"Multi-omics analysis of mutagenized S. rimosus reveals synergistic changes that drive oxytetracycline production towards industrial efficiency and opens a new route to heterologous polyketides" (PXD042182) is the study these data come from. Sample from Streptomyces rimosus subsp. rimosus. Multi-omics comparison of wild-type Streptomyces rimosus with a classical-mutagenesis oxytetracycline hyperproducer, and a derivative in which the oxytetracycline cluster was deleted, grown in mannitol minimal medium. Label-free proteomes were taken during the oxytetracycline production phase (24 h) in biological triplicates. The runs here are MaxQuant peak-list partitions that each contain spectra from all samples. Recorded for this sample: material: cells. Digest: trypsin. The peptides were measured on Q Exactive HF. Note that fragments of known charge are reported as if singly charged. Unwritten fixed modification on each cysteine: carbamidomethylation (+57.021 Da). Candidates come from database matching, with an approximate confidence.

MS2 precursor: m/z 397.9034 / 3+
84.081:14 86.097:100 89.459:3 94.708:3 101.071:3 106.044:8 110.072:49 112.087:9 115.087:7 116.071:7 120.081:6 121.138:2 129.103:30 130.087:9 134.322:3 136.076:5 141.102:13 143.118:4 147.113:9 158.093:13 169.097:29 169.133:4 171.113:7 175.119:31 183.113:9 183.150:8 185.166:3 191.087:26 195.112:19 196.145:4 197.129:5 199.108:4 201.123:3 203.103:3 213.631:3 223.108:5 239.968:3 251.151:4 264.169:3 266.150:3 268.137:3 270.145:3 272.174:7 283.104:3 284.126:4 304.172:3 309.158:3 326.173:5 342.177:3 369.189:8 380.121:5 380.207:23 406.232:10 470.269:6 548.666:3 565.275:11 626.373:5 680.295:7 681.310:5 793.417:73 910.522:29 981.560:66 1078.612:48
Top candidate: IPAVNAPTRPR
Confidence: 0.99
Elemental formula: C52H90N18O14
Precursor error: -0.0 ppm
Matched intensity: 41%
Bond coverage: 7 of 10
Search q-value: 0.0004
From protein: N-acetylmuramoyl-L-alanine amidase (SRIMR7_25030, A0ABY3Z628)
Location: 231-241
Observed mass: 1190.688 Da
Order not shown by the fragments: N5-A6, P7-R9
Interpreted peaks:
175.119	y1
272.174	y2
626.373	y5
406.232	y7^2
910.522	y8
981.560	y9
1078.612	y10
158.093	y1-NH3
264.169	b3-H2O
183.150	a2
270.145	int. APT
86.097	immonium L/I
112.087	immonium R-NH3